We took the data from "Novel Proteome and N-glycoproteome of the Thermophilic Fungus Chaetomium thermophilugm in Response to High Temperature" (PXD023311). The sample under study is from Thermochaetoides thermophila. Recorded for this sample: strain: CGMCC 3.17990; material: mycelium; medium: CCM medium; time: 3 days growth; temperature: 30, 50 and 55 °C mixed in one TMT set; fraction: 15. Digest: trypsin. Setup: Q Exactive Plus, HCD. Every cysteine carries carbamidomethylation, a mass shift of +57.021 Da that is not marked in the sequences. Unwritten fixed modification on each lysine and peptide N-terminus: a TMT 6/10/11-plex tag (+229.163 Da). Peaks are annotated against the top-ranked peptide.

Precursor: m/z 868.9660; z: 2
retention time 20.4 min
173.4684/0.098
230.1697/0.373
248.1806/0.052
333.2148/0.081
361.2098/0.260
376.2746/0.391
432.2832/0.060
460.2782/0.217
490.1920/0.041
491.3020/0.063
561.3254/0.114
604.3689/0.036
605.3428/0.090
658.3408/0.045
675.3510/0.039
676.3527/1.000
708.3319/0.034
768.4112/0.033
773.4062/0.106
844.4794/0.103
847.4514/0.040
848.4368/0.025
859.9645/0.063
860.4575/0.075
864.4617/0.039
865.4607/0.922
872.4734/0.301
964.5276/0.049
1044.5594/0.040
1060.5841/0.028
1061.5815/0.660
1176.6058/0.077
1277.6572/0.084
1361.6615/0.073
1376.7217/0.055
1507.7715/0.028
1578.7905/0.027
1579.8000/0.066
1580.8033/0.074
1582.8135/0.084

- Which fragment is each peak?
  y1 (376.27), y2 (491.30), y3 (605.34), y4 (768.41), y5 (865.46), y6 (964.53), y7 (1061.58), y8 (1176.61), y9 (1277.66), y10 (1376.72), b1 (361.21), b2 (460.28), b3 (561.33), b4 (676.35), b5 (773.41), b6 (872.47), b10 (1361.66), y5-H2O (847.45), y5-NH3 (848.44), y7-NH3 (1044.56), b4-H2O (658.34), a1 (333.21), a2 (432.28), a6 (844.48), precursor-H2O++ (859.96), precursor-NH3++ (860.46), internal-PYND (490.19), intact tag (230.17)

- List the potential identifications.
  {"MVTDPVPYNDK": 0.99}

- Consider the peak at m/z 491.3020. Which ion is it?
  That's y2 at m/z 491.3020, in other words the last 2 residues (DK), charge 1+.

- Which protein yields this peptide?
  Isocitrate dehydrogenase [NAD] subunit 2, mitochondrial (CTHT_0033640, G0S5U4, Chaetomium thermophilum), residues 258 to 268.